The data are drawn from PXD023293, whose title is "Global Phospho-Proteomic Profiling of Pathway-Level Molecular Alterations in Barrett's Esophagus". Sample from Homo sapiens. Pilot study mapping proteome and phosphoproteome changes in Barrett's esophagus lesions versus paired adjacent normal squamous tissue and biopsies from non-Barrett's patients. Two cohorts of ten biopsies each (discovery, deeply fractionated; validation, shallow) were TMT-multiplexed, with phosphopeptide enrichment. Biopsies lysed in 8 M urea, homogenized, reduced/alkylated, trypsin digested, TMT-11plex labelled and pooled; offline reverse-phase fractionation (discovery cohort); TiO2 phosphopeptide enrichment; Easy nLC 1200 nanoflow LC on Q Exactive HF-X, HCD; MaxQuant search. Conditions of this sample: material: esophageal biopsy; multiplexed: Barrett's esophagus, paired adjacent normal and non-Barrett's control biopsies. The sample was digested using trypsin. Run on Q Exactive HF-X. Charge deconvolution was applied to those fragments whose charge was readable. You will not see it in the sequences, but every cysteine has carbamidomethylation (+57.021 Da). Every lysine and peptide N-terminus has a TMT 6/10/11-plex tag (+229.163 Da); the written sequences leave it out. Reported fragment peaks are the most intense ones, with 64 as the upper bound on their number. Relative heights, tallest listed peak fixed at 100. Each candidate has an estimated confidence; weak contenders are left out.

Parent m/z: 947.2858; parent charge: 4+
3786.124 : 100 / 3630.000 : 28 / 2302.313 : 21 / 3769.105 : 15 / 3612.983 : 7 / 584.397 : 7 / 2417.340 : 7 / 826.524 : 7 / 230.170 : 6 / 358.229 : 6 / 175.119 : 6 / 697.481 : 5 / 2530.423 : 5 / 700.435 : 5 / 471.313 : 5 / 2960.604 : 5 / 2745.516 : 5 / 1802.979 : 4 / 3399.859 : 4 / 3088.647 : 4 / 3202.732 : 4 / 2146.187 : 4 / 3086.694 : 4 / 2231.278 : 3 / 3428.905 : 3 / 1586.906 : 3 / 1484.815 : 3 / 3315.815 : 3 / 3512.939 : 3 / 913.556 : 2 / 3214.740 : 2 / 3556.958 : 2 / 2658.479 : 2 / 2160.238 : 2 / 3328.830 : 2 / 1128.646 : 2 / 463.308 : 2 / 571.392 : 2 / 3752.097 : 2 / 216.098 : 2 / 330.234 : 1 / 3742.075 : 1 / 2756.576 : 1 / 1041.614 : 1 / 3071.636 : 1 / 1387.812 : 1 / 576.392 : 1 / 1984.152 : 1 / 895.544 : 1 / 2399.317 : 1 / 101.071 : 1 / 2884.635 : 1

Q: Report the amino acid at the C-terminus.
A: R (arginine).

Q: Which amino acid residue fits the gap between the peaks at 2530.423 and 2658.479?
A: The distance between the peaks is 128.056, which fits the residue mass of glutamine (Q), 128.059.

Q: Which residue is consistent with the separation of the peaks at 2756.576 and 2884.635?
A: The spacing of 128.059 matches glutamine (Q), whose residue mass is 128.059.

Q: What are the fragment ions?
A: 3786.12 p; 2302.31 y17; 584.40 b3; 2417.34 y18; 826.52 b5; 230.17 cleaved tag; 358.23 b1; 175.12 y1; 697.48 b4; 2530.42 y19; 700.44 y6; 471.31 b2; 2960.60 y23; 2745.52 y21; 1802.98 y14; 3399.86 b25; 3202.73 y25; 3086.69 b22; 2231.28 y16; 3428.91 y27; 1586.91 y12; 1484.82 b11; 3315.82 y26; 3512.94 b26; 913.56 b6; 2658.48 y20; 2160.24 y15; 3328.83 b24; 1128.65 b8; 571.39 y5; 216.10 int SQ; 330.23 a1; 2756.58 b19; 1041.61 b7; 3071.64 y24-H2O; 1387.81 y10; 1984.15 b14; 895.54 b6-H2O; 2399.32 b18; 101.07 imm Q; 2884.64 b20

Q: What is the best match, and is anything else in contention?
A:
1) QLLLESQSQLDAAKSEAQKQSDELALVR (99%)

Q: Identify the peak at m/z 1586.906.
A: Ion y12 is the peak at m/z 1586.906: the last 12 residues (AQKQSDELALVR), charge 1+.

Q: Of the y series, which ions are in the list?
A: y1, y5, y6, y10, y12, y14, y15, y16, y17, y18, y19, y20, y21, y23, y25, y26 and y27.